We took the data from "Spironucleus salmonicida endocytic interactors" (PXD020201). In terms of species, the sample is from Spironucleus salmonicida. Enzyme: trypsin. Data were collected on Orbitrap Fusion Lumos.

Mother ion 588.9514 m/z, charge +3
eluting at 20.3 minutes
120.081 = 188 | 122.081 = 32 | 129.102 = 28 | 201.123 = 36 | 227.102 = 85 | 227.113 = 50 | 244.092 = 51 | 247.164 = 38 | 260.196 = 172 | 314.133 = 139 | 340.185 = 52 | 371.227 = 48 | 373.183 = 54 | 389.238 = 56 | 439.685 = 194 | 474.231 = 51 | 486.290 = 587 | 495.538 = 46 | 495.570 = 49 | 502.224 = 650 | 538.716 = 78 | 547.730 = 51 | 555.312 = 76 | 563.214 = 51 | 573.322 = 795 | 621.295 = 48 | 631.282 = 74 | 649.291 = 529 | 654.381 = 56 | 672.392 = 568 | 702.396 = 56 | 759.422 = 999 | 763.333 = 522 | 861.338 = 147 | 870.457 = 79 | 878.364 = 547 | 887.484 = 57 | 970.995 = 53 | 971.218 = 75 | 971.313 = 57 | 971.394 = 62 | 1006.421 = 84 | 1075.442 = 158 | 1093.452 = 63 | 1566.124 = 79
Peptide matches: {"SREEFNDQSVSPELK": 0.99}
Molecular formula: C74H117N21O29
Monoisotopic mass: 1763.8326 Da
Error: -0.1 ppm
Bonds covered: 11 of 14
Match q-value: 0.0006
Protein: DNA helicase (SS50377_10811, V6LXI7)
Taxon: Spironucleus salmonicida
Observed mass: 1763.832 Da
Stretches of unproven order: S1-E3, L14-K15
Peak labels: 120.081 -> F immonium; 129.102 -> y1-H2O; 227.102 -> PE internal; 227.113 -> b2-NH3; 244.092 -> DQ internal; 260.196 -> y2; 314.133 -> SPE internal; 340.185 -> PEL internal; 371.227 -> y3-H2O; 373.183 -> b3; 389.238 -> y3; 439.685 -> b7^2; 474.231 -> a4; 486.290 -> y4; 502.224 -> b4; 538.716 -> b9-NH3^2; 555.312 -> y5-H2O; 573.322 -> y5; 621.295 -> a5; 631.282 -> b5-H2O; 649.291 -> b5; 654.381 -> y6-H2O; 672.392 -> y6; 759.422 -> y7; 763.333 -> b6; 861.338 -> b7-NH3; 870.457 -> y8-NH3; 878.364 -> b7; 887.484 -> y8; 1006.421 -> b8; 1075.442 -> b9-H2O; 1093.452 -> b9